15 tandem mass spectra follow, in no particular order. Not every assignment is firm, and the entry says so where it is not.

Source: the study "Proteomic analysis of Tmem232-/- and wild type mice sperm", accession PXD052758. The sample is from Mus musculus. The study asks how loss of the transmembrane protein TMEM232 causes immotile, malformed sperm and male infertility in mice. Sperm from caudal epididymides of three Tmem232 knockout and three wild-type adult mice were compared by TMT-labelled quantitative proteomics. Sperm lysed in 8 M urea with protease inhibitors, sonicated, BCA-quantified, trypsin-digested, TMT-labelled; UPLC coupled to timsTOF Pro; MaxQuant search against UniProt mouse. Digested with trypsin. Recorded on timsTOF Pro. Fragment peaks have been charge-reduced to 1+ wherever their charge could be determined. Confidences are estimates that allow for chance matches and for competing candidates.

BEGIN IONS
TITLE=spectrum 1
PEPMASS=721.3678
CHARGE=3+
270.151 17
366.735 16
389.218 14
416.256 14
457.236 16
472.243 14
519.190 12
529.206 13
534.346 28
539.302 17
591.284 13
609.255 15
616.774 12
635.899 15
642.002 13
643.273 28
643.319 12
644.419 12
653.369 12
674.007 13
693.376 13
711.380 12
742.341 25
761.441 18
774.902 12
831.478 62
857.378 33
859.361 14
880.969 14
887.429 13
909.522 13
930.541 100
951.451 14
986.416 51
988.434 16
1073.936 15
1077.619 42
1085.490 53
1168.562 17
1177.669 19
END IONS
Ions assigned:
y_5 643.27
y_6 +V 742.34
y_7 +D 857.38
y_8 +E 986.42
y_9 +V 1085.49
y_10^2 +F 616.77
b_5 534.35
b_8 +PEA 831.48
b_9 +V 930.54
b_10 +F 1077.62
b_10^2 539.30
b_12^2 +VE 653.37
y_10-CH4SO 1168.56
Matches: {"LHLGIPEAVFVEDVDSFM[+15.9949]K": "highly likely, 90%"}
Mass error: +2.3 ppm
Explained intensity: 56%
Protein: Prefoldin subunit 3 (Vbp1, P61759)
Precursor neutral mass: 2161.082 Da

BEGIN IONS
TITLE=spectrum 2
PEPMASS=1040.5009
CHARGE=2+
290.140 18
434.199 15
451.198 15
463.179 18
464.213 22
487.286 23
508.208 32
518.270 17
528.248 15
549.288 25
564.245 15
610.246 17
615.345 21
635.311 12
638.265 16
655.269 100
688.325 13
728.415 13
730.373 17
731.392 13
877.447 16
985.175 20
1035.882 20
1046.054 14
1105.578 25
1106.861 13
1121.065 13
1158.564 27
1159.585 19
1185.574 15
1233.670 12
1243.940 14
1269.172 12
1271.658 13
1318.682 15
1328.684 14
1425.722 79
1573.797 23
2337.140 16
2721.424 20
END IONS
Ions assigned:
y_5 549.29
y_10 1158.56
y_11 +I 1271.66
y_12 +G 1328.68
y_13 +P 1425.72
b_5 508.21
b_6 +F 655.27
Matches: {"YAGESFPGIYDALFDISSK": "highly likely, 90%"}
Mass error: +1.7 ppm
Explained intensity: 35%
Protein: Glutamate carboxypeptidase 2 (Folh1, O35409)
Precursor neutral mass: 2078.987 Da

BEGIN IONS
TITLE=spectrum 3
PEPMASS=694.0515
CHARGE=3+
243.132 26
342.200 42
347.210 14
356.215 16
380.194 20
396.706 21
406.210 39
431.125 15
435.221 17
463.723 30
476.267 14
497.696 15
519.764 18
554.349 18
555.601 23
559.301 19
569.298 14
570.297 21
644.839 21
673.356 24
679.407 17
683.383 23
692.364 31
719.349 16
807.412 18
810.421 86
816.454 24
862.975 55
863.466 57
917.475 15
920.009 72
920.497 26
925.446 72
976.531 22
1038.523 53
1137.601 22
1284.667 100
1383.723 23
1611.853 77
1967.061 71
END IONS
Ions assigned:
y_7 673.36
y_8 +H 810.42
y_9 +D 925.45
y_10 +L 1038.52
y_10^2 519.76
y_11 +V 1137.60
y_11^2 569.30
y_12 +F 1284.67
y_13 +V 1383.72
y_13^2 692.36
y_15 +DI 1611.85
y_16^2 +L 862.98
y_18 +EL 1967.06
b_2 +IE 243.13
b_3 +L 356.22
y_8-H2O^2 396.71
b_6-H2O 679.41
internal LLD 342.20
Matches: {"IELLDIVFVLDHSGSIGPR": "almost certain, 99%"}
Mass error: -1.8 ppm
Explained intensity: 59%
Protein: Collagen alpha-5(VI) chain (Col6a5, A6H584)
Precursor neutral mass: 2079.133 Da

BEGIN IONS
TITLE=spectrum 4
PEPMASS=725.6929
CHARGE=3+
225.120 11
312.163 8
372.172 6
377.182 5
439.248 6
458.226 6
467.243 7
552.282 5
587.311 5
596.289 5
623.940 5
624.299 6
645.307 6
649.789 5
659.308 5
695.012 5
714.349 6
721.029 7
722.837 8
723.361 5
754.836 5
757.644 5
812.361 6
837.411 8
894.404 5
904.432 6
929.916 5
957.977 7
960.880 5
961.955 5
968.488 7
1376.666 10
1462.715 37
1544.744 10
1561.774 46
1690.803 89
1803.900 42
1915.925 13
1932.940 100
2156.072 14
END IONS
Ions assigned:
y_12 1462.72
y_13 +V 1561.77
y_14 +E 1690.80
y_15 +L 1803.90
y_16 +E 1932.94
b_3 +EIE 372.17
y_4-H2O 458.23
y_12-H2O^2 722.84
y_13-NH3 1544.74
y_14-NH3^2 837.41
y_16-NH3 1915.93
y_16-H2O^2 957.98
b_2-H2O 225.12
b_4-H2O 467.24
b_5-H2O 596.29
Matches: {"EIELEVSEIEREKDEAEK": "highly likely, 90%"}
Mass error: -1.0 ppm
Explained intensity: 72%
Protein: Proteasome subunit alpha type-8 (Psma8, Q9CWH6)
Precursor neutral mass: 2174.057 Da

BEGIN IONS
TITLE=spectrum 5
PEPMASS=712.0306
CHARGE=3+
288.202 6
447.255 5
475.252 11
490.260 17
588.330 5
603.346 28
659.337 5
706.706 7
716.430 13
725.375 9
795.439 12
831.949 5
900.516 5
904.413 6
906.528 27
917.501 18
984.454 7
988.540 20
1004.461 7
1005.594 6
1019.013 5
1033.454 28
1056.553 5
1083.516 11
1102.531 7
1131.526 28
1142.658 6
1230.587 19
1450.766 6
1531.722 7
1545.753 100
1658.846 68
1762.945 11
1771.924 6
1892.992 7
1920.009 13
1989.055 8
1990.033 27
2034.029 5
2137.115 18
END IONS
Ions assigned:
y_2 +IR 288.20
y_4 +SD 490.26
y_5 +I 603.35
y_6 +L 716.43
y_8 +SN 917.50
y_9 +A 988.54
b_8 904.41
b_9 +E 1033.45
b_14 1531.72
Matches: {"DKEGVNFNEIASNLISDIR": "highly likely, 90%"}
Mass error: -0.1 ppm
Explained intensity: 24%
Protein: Fibrous sheath-interacting protein 2 (Fsip2, A2ARZ3)
Precursor neutral mass: 2133.070 Da

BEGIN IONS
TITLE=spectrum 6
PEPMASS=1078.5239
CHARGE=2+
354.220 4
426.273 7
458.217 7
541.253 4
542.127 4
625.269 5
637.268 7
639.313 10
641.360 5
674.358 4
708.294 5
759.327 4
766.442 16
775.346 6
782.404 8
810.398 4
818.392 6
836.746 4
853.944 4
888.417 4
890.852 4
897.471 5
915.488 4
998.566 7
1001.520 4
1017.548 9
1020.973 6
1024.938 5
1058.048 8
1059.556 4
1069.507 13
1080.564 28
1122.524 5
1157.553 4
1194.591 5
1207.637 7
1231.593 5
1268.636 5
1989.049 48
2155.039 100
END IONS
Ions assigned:
y_5 639.31
y_11 1268.64
b_8 775.35
b_9 +L 888.42
b_10 +L 1001.52
parent-H2O^2 1069.51
Matches: {"LSEDSAATLLSINSDTPYMK": "about even, 60%", "something unlisted": "about even, 40%"}
Precursor neutral mass: 2155.033 Da

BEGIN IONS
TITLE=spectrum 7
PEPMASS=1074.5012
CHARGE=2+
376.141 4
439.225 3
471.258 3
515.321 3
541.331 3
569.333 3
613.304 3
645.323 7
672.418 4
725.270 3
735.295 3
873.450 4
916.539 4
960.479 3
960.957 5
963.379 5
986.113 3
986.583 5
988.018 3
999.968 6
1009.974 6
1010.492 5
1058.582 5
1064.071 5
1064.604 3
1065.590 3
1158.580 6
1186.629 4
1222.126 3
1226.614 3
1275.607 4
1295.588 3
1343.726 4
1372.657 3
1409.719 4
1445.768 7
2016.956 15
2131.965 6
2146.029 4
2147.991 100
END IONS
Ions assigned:
y_6 645.32
y_8 +ID 873.45
y_18 2016.96
b_8 963.38
y_18-H2O^2 999.97
parent 2147.99
Matches: {"MPPYDEETQAIIDAAQEAR": "about even, 60%", "something unlisted": "about even, 40%"}
Precursor neutral mass: 2146.988 Da

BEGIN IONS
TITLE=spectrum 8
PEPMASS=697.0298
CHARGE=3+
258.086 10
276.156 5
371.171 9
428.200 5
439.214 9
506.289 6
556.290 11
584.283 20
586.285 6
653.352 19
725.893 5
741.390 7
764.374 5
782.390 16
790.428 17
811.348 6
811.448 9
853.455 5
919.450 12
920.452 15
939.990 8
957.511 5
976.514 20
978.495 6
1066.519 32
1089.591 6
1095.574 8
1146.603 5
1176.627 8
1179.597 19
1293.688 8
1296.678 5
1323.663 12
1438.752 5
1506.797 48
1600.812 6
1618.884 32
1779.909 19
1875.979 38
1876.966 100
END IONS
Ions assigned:
y_2 +EK 276.16
y_3 +Y 439.21
y_5 +TL 653.35
y_6 +E 782.39
y_7 +H 919.45
y_8 +F 1066.52
y_9 +L 1179.60
y_14 1618.88
y_16 +PC[+57.0215] 1875.98
b_5 584.28
y_6-H2O 764.37
a_5 556.29
internal PC[+57.0215]I 371.17
Matches: {"VNPC[+57.0215]IGGVILFHETLYEK": "almost certain, 99%"}
Mass error: -1.8 ppm
Explained intensity: 38%
Protein: Fructose-bisphosphate aldolase (Aldoart1, A6ZI46)
Precursor neutral mass: 2088.068 Da

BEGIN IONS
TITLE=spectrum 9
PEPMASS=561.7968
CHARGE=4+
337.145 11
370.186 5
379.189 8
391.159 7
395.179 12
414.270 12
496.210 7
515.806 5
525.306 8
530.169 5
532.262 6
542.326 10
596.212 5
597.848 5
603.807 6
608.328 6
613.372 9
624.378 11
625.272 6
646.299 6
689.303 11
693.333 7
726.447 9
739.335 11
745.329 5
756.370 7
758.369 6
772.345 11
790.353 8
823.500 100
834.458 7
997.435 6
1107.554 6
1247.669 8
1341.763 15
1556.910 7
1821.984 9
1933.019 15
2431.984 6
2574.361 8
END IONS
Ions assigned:
y_4 414.27
y_5 +Q 542.33
y_6 +A 613.37
y_7 +L 726.45
y_8 +P 823.50
y_11^2 +ENK 597.85
y_12 +F 1341.76
y_16 1821.98
b_5 689.30
b_6 +T 790.35
y_5-NH3 525.31
y_15-NH3^2 834.46
y_17-NH3 1933.02
b_6-H2O 772.35
internal FEN 391.16
Matches: {"FFQHETLFENKPLAQGPLK": "almost certain, 99%"}
Mass error: -7.0 ppm
Explained intensity: 57%
Protein: Cytosolic 5'-nucleotidase 1B (Nt5c1b, Q91YE9)
Precursor neutral mass: 2243.158 Da

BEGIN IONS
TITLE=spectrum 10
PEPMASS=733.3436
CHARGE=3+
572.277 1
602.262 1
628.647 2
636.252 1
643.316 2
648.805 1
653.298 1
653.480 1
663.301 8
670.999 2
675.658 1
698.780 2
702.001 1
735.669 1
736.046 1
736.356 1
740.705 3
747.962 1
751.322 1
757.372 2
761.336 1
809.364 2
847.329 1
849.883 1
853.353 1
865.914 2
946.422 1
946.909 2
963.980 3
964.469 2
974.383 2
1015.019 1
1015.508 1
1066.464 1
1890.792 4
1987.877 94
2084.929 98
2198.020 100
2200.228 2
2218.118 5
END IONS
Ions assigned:
y_7 974.38
y_13^2 809.36
y_14^2 +L 865.91
y_15 +C[+57.0215] 1890.79
y_16 +P 1987.88
y_16^3 663.30
y_17 +P 2084.93
parent 2198.02
Matches: {"LPPC[+57.0215]LTRPTSTQC[+57.0215]TSYC[+57.0215]R": "highly likely, 90%"}
Mass error: +0.5 ppm
Explained intensity: 86%
Protein: WAP four-disulfide core domain 16 (Wfdc16, A2A5H4)
Precursor neutral mass: 2197.009 Da

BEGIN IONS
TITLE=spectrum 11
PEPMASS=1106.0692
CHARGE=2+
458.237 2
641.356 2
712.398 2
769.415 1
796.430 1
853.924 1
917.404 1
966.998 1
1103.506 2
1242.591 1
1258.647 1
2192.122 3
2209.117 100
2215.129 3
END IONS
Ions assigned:
y_4 458.24
y_11 1242.59
b_6 641.36
b_7 +A 712.40
b_8-NH3 796.43
Matches: {"LAQQTVATGVVNIDEVDPEGR": "about even, 60%", "something unlisted": "about even, 40%"}
Precursor neutral mass: 2210.124 Da

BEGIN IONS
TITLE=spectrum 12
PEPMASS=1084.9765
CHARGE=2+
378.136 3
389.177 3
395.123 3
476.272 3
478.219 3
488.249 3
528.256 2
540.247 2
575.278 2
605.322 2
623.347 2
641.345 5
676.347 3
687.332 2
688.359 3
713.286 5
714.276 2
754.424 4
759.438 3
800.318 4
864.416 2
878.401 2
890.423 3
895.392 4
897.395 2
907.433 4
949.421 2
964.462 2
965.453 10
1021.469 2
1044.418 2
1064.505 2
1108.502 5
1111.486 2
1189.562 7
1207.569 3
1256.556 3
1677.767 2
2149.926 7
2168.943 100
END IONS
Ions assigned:
y_4 476.27
y_5 +E 605.32
y_6 +A 676.35
y_8 +SD 878.40
y_11 +FC[+57.0215]A 1256.56
b_3 +[-17.0265]-QEH 378.14
b_6 +TFS 713.29
b_7 +S 800.32
b_8-H2O 895.39
parent 2168.94
Matches: {"[-17.0265]-QEHTFSSLFC[+57.0215]ASDAEISEK": "highly likely, 90%"}
Mass error: +0.8 ppm
Explained intensity: 57%
Protein: Murinoglobulin-1 (Mug1, P28665)
Precursor neutral mass: 2167.938 Da

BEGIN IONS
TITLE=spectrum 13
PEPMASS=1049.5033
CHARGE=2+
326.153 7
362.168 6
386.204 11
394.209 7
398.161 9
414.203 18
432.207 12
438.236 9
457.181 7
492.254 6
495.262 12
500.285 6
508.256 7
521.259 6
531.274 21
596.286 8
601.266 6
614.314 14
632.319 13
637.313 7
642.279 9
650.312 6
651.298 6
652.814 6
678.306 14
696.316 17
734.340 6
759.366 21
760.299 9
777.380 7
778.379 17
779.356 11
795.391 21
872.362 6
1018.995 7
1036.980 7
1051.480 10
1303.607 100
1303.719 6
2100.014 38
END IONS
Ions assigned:
y_7 779.36
y_12 1303.61
b_5 432.21
b_6 +V 531.27
b_7 +T 632.32
b_8 +Y 795.39
y_3-H2O 386.20
b_5-H2O 414.20
b_7-H2O 614.31
b_8-H2O 777.38
internal TYP 362.17
Matches: {"VSASSVTYPAEVQNSSSEQK": "highly likely, 90%"}
Mass error: +2.8 ppm
Explained intensity: 45%
Protein: Fibrous sheath-interacting protein 2 (Fsip2, A2ARZ3)
Precursor neutral mass: 2096.992 Da

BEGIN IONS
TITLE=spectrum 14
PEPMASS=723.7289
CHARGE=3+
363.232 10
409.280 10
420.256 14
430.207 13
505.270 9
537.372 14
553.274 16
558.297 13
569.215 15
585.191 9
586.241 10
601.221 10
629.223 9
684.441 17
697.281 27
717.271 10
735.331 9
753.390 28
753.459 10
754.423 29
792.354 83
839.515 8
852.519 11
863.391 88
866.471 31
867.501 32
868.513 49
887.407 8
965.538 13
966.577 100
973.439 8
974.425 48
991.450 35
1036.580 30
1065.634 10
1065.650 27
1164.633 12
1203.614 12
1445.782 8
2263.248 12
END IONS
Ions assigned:
y_6 735.33
y_7 +G 792.35
y_8 +A 863.39
y_9 +Q 991.45
y_11 +VI 1203.61
b_4 430.21
b_5 +K 558.30
b_7 +PV 754.42
b_8 +L 867.50
b_9 +V 966.58
b_10 +V 1065.65
y_9-H2O 973.44
y_9-NH3 974.43
a_8 839.52
internal PVLV 409.28
Matches: {"NPAFKPVLVVIQAGDDNLMK": "almost certain, 99%"}
Mass error: -0.7 ppm
Explained intensity: 57%
Protein: Monofunctional C1-tetrahydrofolate synthase, mitochondrial (Mthfd1l, Q3V3R1)
Precursor neutral mass: 2168.165 Da

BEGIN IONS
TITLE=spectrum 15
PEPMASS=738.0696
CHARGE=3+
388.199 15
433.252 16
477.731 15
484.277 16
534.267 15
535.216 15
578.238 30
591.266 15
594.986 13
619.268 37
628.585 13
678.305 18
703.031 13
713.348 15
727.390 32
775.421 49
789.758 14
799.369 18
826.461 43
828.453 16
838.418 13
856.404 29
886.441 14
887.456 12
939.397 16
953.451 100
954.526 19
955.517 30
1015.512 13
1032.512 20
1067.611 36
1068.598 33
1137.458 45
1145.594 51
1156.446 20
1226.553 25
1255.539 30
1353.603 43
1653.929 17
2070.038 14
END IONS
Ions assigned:
y_4 534.27
y_6 +QL 775.42
y_8 +EQ 1032.51
y_9 +L 1145.59
b_6 727.39
b_7 +V 826.46
b_8 +Q 954.53
b_9 +I 1067.61
y_3-H2O 388.20
y_7-NH3 886.44
internal QILE 484.28
Matches: {"IKLEQDVQILEQQLQQMK": "highly likely, 90%"}
Mass error: -2.9 ppm
Explained intensity: 31%
Protein: Dynein regulatory complex protein 1 (Drc1, Q3USS3)
Precursor neutral mass: 2211.187 Da